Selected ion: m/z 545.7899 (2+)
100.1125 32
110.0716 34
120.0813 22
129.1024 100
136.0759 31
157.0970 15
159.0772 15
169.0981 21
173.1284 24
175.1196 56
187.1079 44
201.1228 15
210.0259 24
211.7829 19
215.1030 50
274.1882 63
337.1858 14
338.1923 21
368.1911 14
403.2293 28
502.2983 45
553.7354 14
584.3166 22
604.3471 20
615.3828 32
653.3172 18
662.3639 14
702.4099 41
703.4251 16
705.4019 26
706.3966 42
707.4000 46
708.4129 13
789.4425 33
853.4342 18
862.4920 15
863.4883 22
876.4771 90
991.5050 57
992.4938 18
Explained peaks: [(175.1196, "y1"), (274.1882, "y2"), (403.2293, "y3"), (502.2983, "y4"), (615.3828, "y5"), (702.4099, "y6"), (789.4425, "y7"), (876.4771, "y8"), (991.5050, "y9"), (215.1030, "b2"), (187.1079, "a2"), (173.1284, "int. SL-CO"), (201.1228, "int. SL")]
Interpretation: VDSSSLVEVR - firm, 99%
PTMs: none | Formula: C45H79N13O18 | Calculated mass: 1089.5666 Da | Precursor mass error: -1.2 ppm | Intensity explained: 47% | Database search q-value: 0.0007 | Measured neutral mass: 1089.565 Da | Residues the ladder does not order: none

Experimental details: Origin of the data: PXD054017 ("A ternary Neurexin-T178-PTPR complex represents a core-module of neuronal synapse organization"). The study covers Mus musculus and Rattus norvegicus. The sample: genotype: T178B knockdown (shRNA); treatment: affinity purification with anti-PTPRS; method: Q Exactive HF-X, HCD top25. Proteins were digested with trypsin.